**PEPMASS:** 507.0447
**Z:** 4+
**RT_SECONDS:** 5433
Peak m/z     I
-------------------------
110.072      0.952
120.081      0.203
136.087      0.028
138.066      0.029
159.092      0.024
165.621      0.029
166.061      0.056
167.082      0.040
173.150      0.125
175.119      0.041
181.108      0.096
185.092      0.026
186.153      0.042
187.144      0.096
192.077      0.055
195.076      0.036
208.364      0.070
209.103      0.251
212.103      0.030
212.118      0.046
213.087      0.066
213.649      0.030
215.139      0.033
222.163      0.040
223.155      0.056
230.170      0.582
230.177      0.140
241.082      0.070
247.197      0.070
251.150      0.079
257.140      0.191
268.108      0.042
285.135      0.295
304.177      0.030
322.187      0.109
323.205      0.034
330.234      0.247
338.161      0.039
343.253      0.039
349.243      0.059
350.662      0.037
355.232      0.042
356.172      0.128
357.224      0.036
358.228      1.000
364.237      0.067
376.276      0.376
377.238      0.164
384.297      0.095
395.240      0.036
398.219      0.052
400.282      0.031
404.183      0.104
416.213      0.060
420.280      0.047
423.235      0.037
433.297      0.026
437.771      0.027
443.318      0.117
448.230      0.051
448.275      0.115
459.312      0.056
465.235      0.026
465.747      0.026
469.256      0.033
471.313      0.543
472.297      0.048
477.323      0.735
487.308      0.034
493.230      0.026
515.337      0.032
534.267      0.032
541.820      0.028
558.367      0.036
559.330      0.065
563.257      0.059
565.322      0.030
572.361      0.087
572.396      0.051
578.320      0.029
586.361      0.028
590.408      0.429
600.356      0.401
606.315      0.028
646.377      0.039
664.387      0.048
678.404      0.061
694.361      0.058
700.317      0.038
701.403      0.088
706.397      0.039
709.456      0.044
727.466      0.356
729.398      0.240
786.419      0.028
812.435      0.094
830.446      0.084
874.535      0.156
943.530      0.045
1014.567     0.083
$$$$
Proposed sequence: (tmt)-QIEETLAHFHLTK(tmt) (99%)
Formula: C87[13C]8H151N21[15N]2O25 | Mass error: +1.8 ppm | Bond coverage: 12 of 12 | Organism: Homo sapiens | Observed mass: 2024.150 Da
Fragment ions:
110.072: Imm-H
120.081: Imm-F
181.108: internal AH-CO
187.144: internal TL-CO
209.103: internal AH
215.139: internal TL
223.155: internal HL-CO
230.170: intact tag
251.150: internal HL
257.140: internal HF-CO
285.135: internal HF
322.187: internal LAH
330.234: a1
355.232: y4-H2O++
356.172: internal AHF
358.228: b1
364.237: y4++
376.276: y1
398.219: internal FHL
423.235: internal TLAH
437.771: y5++
443.318: a2
459.312: y2-H2O
469.256: internal LAHF
471.313: b2
477.323: y2
493.230: internal AHFH
541.820: y7++
572.361: a3
572.396: y3-H2O
590.408: y3
600.356: b3
701.403: a4
709.456: y4-H2O
727.466: y4
729.398: b4
812.435: b5-H2O
830.446: b5
874.535: y5
943.530: b6
1014.567: b7

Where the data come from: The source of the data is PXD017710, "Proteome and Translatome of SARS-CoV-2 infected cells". Sample from Homo sapiens. The sample: run type: fraction series; material: cells; fraction: 7. For digestion, trypsin was used. The instrument in this experiment was Q Exactive HF; ions were fragmented by HCD.